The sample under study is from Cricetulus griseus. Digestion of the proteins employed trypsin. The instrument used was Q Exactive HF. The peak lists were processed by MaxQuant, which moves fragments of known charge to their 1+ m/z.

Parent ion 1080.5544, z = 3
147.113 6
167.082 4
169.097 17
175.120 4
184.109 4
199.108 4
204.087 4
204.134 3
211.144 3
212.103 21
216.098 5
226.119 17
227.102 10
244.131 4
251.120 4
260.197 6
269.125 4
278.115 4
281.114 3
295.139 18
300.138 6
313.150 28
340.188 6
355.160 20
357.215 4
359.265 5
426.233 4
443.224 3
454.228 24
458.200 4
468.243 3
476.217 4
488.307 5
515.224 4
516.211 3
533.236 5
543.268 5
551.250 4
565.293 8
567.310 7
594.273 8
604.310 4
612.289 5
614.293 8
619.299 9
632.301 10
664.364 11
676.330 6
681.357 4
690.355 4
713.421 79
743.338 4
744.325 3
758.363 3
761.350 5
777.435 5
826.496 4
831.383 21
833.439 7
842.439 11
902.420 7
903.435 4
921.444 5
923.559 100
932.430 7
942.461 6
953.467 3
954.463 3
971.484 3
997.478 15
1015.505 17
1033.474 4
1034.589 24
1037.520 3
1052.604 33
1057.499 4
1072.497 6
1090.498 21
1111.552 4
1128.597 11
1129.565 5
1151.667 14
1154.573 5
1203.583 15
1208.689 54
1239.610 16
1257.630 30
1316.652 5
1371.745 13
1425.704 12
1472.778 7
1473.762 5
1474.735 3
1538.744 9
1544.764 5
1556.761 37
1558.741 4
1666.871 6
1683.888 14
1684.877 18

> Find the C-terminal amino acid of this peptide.
K, that is, lysine.

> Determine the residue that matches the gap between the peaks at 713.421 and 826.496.
Difference 113.075, in line with leucine or isoleucine (L/I) (residue mass 113.084).

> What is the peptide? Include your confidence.
- KDEGLTNGSILEPAMPNTYGVEPLPQEVLK (confidence 99%)

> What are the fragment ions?
147.113: y1; 169.097: int(PA); 184.109: int(PN-CO); 211.144: int(PL); 212.103: int(PN); 216.098: int(TN); 226.119: b2-H2O; 227.102: b2-NH3; 244.131: b2; 260.197: y2; 295.139: int(PNT-H2O); 300.138: int(PAM); 313.150: int(PNT); 340.188: int(LEP); 355.160: b3-H2O; 357.215: y6²⁺; 359.265: y3; 454.228: int(PQEV); 468.243: int(LPQE); 476.217: int(PNTY); 488.307: y4; 533.236: int(PNTYG); 543.268: b5; 565.293: int(PLPQE); 567.310: int(PQEVL); 632.301: int(PNTYGV); 664.364: int(PLPQEV); 713.421: y6; 758.363: b7; 826.496: y7; 833.439: y15-H2O²⁺; 842.439: y15²⁺; 902.420: b9; 923.559: y8; 997.478: b10-H2O; 1015.505: b10; 1034.589: y9-H2O; 1052.604: y9; 1111.552: b11-NH3; 1128.597: b11; 1151.667: y10; 1208.689: y11; 1239.610: b12-H2O; 1257.630: b12; 1371.745: y12; 1425.704: b14; 1472.778: y13; 1538.744: b15-H2O; 1556.761: b15; 1666.871: y15-NH3; 1683.888: y15